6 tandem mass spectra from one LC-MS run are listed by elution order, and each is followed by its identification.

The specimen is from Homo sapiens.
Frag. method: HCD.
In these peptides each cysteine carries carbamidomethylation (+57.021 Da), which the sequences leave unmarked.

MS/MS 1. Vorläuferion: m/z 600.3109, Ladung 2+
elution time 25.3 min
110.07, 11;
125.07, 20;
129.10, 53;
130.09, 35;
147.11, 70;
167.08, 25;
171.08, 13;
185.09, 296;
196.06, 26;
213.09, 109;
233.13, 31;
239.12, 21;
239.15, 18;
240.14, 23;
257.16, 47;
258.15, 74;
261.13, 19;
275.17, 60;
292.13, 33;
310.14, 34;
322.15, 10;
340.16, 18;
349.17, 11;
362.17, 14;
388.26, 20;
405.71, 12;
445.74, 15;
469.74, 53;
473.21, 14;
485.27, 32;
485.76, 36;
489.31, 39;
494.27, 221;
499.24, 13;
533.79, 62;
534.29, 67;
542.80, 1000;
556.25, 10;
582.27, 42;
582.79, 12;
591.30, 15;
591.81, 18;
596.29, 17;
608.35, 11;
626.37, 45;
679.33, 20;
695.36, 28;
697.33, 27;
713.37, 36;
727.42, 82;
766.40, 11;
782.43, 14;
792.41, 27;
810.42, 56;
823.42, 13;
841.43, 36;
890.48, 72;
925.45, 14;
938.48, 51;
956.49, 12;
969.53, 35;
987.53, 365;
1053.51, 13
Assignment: DPPYTHTIQK
Est. probability: 99%
Also possible: -
Chemical formula: C54H82N14O17; Share of listed intensity explained: 84%; Observed mass: 1198.607 Da; Order not fixed by the main ion series: none
Ions assigned: 147.11: y1, 275.17: y2, 388.26: y3, 489.31: y4, 626.37: y5, 727.42: y6, 890.48: y7, 445.74: y7(2+), 987.53: y8, 494.27: y8(2+), 542.80: y9(2+), 213.09: b2, 310.14: b3, 473.21: b4, 925.45: b8, 1053.51: b9, 129.10: y1-H2O, 130.09: y1-NH3, 257.16: y2-H2O, 258.15: y2-NH3, 608.35: y5-H2O, 969.53: y8-H2O, 485.27: y8-H2O(2+), 533.79: y9-H2O(2+), 292.13: b3-H2O, 185.09: a2, 591.30: precursor-H2O(2+), 233.13: internal PY-CO, 239.12: internal TH, 261.13: internal PY, 322.15: internal THT-H2O, 340.16: internal THT, 362.17: internal PYT, 596.29: internal PPYTH, 697.33: internal PPYTHT, 713.37: internal PYTHTI, 110.07: Imm-H, 534.29: y9-H2O(2+)+i, 591.81: precursor-H2O(2+)+i

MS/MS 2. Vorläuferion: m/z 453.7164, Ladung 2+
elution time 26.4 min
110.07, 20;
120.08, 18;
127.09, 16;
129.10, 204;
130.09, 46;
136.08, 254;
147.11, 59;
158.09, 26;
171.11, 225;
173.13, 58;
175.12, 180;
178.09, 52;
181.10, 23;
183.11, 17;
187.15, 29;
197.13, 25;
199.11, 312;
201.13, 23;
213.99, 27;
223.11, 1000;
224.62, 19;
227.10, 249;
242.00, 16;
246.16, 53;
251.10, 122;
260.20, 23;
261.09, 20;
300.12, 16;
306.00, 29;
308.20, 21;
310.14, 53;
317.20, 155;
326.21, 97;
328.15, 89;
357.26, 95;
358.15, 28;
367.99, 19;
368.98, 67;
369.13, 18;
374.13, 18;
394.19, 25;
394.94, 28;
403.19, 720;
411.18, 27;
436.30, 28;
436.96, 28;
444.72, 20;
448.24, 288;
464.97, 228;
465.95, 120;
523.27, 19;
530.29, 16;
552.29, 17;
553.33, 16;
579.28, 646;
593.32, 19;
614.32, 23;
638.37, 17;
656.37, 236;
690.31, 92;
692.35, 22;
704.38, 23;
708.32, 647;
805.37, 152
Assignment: TPEMMAAR
Est. probability: 99%
Also possible: -
Chemical formula: C36H63N11O12S2; Share of listed intensity explained: 55%; Observed mass: 905.418 Da; Order not fixed by the main ion series: none
Ions assigned: 175.12: y1, 246.16: y2, 317.20: y3, 448.24: y4, 224.62: y4(2+), 579.28: y5, 708.32: y6, 805.37: y7, 403.19: y7(2+), 199.11: b2, 328.15: b3, 158.09: y1-NH3, 690.31: y6-H2O, 394.19: y7-H2O(2+), 181.10: b2-H2O, 310.14: b3-H2O, 171.11: a2, 227.10: internal PE, 261.09: internal EM, 358.15: internal PEM

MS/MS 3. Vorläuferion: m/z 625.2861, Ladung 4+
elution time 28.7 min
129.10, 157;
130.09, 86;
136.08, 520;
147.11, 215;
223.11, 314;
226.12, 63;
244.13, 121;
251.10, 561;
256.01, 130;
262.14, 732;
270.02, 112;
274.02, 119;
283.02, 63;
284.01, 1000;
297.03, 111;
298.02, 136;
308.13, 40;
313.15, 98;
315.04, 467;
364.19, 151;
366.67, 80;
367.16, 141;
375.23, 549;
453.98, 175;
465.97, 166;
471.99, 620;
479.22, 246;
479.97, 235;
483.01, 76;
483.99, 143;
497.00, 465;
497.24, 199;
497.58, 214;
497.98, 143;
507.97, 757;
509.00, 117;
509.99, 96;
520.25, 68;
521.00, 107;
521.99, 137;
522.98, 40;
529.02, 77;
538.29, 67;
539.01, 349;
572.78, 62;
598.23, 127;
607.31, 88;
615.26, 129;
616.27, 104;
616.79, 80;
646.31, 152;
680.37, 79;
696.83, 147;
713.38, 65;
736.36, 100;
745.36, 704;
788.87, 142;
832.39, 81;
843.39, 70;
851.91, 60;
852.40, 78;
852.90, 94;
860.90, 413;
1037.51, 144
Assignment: PSQMNGYGSSPTFSQTDREHGSK
Est. probability: 90%
Also possible: -
Chemical formula: C103H156N32O39S; Share of listed intensity explained: 29%; Observed mass: 2497.115 Da; Order not fixed by the main ion series: P1-Q3, M4-G6, S14-D17, R18-S22
Ions assigned: 147.11: y1, 713.38: y6, 572.78: y10(2+), 646.31: y11(2+), 696.83: y12(2+), 745.36: y13(2+), 497.24: y13(3+), 788.87: y14(2+), 832.39: y15(2+), 860.90: y16(2+), 313.15: b3, 615.26: b6, 129.10: y1-H2O, 130.09: y1-NH3, 520.25: y9-H2O(2+), 736.36: y13-H2O(2+), 851.91: y16-H2O(2+), 598.23: b6-NH3, 136.08: Imm-Y, 497.58: y13(3+)+i, 852.40: y16-H2O(2+)+i, 852.90: y16-H2O(2+)+2i

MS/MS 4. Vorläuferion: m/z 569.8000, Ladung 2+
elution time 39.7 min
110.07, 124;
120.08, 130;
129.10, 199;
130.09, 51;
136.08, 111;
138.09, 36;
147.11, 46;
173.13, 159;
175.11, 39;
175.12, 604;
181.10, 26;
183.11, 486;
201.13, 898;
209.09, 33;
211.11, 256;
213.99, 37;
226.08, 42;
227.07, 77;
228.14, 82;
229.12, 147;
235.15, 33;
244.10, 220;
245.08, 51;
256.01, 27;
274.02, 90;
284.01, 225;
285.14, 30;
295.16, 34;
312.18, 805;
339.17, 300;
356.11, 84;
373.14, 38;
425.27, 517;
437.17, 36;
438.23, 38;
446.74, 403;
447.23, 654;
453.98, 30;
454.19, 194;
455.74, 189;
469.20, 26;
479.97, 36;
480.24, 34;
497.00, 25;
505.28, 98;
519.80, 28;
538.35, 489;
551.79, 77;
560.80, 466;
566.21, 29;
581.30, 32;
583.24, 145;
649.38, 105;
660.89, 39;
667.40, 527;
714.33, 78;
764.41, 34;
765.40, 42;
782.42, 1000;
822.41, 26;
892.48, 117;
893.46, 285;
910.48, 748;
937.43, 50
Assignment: EVQDELIHR
Est. probability: 99%
Also possible: -
Chemical formula: C48H79N15O17; Share of listed intensity explained: 80%; Observed mass: 1137.585 Da; Order not fixed by the main ion series: none
Ions assigned: 175.12: y1, 312.18: y2, 425.27: y3, 538.35: y4, 667.40: y5, 782.42: y6, 910.48: y7, 455.74: y7(2+), 505.28: y8(2+), 229.12: b2, 714.33: b6, 295.16: y2-NH3, 649.38: y5-H2O, 764.41: y6-H2O, 765.40: y6-NH3, 892.48: y7-H2O, 893.46: y7-NH3, 446.74: y7-H2O(2+), 447.23: y7-NH3(2+), 211.11: b2-H2O, 339.17: b3-H2O, 454.19: b4-H2O, 583.24: b5-H2O, 201.13: a2, 560.80: precursor-H2O(2+), 227.07: internal DE-H2O, 228.14: internal VQ, 244.10: internal QD, 245.08: internal DE, 373.14: internal QDE, 110.07: Imm-H

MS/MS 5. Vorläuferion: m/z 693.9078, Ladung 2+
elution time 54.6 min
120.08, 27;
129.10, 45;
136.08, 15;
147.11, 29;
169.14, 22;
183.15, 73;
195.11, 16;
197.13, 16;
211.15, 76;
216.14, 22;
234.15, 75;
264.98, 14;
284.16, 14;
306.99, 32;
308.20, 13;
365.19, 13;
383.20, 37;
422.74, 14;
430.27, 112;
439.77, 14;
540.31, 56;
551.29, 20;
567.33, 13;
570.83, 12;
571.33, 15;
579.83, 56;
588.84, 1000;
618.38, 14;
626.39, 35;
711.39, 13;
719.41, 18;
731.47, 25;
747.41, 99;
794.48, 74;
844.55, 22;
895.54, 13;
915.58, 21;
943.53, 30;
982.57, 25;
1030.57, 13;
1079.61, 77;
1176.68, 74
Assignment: PLPPSTPAPVPVSK
Est. probability: 99%
Also possible: -
Chemical formula: C65H107N15O18; Share of listed intensity explained: 82%; Observed mass: 1385.801 Da; Order not fixed by the main ion series: P1-L2, P7-A8, P9-V10, P11-V12
Ions assigned: 147.11: y1, 234.15: y2, 430.27: y4, 626.39: y6, 794.48: y8, 895.54: y9, 982.57: y10, 1079.61: y11, 540.31: y11(2+), 1176.68: y12, 588.84: y12(2+), 211.15: b2, 308.20: b3, 129.10: y1-H2O, 216.14: y2-H2O, 579.83: y12-H2O(2+), 183.15: a2, 169.14: internal PV-CO, 195.11: internal PP, 197.13: internal PV, 284.16: internal PVS, 383.20: internal PPST, 551.29: internal PPSTPA

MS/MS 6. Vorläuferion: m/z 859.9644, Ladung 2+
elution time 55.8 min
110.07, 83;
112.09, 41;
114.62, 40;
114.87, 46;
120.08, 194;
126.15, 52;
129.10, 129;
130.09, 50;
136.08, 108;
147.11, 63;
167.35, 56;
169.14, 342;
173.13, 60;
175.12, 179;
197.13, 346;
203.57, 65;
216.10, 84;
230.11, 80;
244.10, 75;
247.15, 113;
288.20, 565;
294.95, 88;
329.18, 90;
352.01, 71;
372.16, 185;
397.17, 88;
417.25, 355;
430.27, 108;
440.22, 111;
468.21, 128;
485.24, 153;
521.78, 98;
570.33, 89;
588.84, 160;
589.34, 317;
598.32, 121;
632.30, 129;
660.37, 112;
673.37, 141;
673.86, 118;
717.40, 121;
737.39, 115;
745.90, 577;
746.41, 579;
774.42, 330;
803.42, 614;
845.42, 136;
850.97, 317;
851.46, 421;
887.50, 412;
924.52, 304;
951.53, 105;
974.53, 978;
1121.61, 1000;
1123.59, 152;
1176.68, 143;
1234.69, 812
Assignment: LN(+0.98)GAQLFSLNKDELR
Est. probability: 99%
Also possible: -
Chemical formula: C75H123N21O25; Share of listed intensity explained: 69%; Observed mass: 1717.914 Da; Order not fixed by the main ion series: A4-Q5, K11-D12
Ions assigned: 175.12: y1, 288.20: y2, 417.25: y3, 660.37: y5, 774.42: y6, 887.50: y7, 974.53: y8, 1121.61: y9, 1234.69: y10, 717.40: y12(2+), 745.90: y13(2+), 803.42: y14(2+), 485.24: b5, 598.32: b6, 673.37: y11-NH3(2+), 737.39: y13-NH3(2+), 468.21: b5-NH3, 570.33: a6, 850.97: precursor-H2O(2+), 851.46: precursor-NH3(2+), 244.10: internal N(+0.98)GA, 372.16: internal N(+0.98)GAQ, 112.09: Imm-R-NH3, 120.08: Imm-F, 746.41: y13(2+)+i